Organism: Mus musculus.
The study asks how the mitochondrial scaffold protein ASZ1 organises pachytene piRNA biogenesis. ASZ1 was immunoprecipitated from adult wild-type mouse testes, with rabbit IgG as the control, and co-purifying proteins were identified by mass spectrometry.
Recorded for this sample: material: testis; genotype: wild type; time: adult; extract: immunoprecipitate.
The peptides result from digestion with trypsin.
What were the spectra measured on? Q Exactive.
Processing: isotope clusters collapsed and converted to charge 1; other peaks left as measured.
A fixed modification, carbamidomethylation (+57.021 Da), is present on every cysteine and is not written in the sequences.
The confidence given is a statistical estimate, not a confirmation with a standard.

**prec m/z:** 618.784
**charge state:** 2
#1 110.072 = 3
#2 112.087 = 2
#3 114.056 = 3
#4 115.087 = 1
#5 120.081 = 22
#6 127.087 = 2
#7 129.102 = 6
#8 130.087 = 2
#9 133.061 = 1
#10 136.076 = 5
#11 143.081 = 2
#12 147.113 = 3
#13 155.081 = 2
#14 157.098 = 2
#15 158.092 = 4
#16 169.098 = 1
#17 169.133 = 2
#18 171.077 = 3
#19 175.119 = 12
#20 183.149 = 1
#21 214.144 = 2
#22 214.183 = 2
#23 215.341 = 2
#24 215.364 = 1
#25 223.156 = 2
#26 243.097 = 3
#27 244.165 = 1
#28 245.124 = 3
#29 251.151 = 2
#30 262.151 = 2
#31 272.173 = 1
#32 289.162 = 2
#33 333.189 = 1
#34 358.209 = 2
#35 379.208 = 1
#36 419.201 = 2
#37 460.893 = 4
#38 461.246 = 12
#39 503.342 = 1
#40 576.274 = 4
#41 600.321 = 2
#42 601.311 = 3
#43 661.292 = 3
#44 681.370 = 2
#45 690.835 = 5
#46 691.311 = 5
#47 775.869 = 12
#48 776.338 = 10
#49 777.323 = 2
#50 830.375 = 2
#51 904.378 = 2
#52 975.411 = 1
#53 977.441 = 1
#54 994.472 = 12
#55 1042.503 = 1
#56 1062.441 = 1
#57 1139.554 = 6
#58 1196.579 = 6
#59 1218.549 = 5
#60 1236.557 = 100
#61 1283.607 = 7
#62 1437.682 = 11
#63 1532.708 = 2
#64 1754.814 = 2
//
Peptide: [+42.0106]-AEFRDDQASR
Confidence: 99%
Other candidates: -
Monoisotopic mass: 1235.5531 Da | Intensity explained: 58% | Cleavages seen: 7 of 9 | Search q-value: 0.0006 | Source protein: TRAF-type zinc finger domain-containing protein 1 (Trafd1, Q3UDK1) | Protein positions: 2-11 | Organism: Mus musculus | Observed mass: 1235.553 Da
Annotated peaks:
- y1, 175.119
- y2, 262.151
- y3, 333.189
- y4, 461.246
- y5, 576.274
- y8, 994.472
- b1, 114.056
- b2, 243.097
- b5, 661.292
- b7, 904.378
- b8, 975.411
- b9, 1062.441
- y1-NH3, 158.092
- y2-NH3, 245.124
- y7-NH3, 830.375
- y8-NH3, 977.441
- prec, 1236.557
- FRD internal, 419.201
- immonium R-NH3, 112.087
- immonium F, 120.081